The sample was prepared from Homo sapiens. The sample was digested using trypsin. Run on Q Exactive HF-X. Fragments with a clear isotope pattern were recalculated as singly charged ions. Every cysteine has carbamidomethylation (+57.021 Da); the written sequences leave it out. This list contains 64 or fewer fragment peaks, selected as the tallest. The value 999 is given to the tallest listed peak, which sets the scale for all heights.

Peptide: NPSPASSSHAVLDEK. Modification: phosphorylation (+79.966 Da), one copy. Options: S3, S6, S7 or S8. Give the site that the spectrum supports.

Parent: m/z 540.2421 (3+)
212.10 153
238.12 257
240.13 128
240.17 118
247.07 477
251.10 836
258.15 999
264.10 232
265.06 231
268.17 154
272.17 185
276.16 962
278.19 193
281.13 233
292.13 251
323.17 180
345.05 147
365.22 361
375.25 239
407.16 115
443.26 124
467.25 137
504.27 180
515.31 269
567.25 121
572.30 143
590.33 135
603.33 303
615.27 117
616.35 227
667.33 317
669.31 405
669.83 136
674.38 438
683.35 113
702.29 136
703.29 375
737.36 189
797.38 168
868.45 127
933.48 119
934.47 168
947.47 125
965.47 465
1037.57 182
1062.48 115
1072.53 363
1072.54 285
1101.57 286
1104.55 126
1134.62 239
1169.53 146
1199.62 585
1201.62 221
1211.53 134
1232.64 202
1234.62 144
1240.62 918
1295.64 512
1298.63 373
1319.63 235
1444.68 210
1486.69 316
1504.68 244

Compatible with y10 at 1072.53 and y12 at 1240.62: S3. Not compatible: S6. y10 at 1072.53 and y12 at 1240.62 will fit S3 but will not fit S7. The modification must be on S3, not on S8, to fit y10 at 1072.53 and y12 at 1240.62. Answer: S3 (NPS(+79.97)PASSSHAVLDEK).

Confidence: 99%
Interpreted peaks:
212.10 b2
258.15 y2-H2O
276.16 y2
281.13 b3-H3PO4
504.27 y4
603.33 y5
674.38 y6
1072.53 y10
1240.62 y12
1504.68 y14